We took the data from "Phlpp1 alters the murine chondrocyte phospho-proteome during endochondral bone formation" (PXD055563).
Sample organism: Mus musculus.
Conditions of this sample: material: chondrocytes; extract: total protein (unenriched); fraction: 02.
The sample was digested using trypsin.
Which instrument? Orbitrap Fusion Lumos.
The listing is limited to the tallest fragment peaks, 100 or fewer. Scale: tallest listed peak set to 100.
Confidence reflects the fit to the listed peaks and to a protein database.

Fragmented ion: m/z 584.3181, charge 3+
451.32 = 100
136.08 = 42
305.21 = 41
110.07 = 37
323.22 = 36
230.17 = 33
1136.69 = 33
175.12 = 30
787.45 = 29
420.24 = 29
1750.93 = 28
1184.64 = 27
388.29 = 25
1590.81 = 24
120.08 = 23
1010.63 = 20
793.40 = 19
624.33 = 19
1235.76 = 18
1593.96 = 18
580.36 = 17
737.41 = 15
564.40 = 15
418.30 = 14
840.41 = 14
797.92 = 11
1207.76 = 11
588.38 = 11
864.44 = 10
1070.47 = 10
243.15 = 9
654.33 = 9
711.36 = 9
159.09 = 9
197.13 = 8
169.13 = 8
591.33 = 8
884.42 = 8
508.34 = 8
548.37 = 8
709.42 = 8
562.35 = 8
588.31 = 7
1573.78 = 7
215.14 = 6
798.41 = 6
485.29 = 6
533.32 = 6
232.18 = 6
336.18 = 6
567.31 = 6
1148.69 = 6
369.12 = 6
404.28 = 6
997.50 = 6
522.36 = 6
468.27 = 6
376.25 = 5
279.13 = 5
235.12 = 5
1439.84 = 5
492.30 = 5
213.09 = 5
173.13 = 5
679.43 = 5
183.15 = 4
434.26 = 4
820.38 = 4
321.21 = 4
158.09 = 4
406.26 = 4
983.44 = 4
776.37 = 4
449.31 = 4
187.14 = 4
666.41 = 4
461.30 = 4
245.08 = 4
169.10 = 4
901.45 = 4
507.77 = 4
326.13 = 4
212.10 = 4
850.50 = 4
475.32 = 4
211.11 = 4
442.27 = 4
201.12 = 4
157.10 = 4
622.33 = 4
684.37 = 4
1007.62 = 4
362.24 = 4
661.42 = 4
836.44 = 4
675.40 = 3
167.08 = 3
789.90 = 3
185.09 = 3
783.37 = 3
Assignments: 305.21 tag ion, 175.12 y1, 1750.93 precursor, 1184.64 y11, 120.08 imm. F, 624.33 b3, 737.41 b4, 243.15 y4++, 654.33 y6-NH3, 884.42 y8-NH3, 709.42 a4, 485.29 y4, 336.18 y6++, 567.31 b2, 997.50 y9-NH3, 468.27 y4-NH3, 158.09 y1-NH3, 901.45 y8, 507.77 y9++, 850.50 b5, 783.37 y7-NH3
Suggested sequence: [+304.2071]-FDGILTEGEGPRR (0.99)
Modifications: a TMTpro tag on the N-terminus
Elemental formula: C70[13C]7H124N20[15N]2O24
Matched intensity: 24%
Bonds covered: 7 of 12
Order not shown by the fragments: F1-D2, T6-E7, G8-E9, G10-R12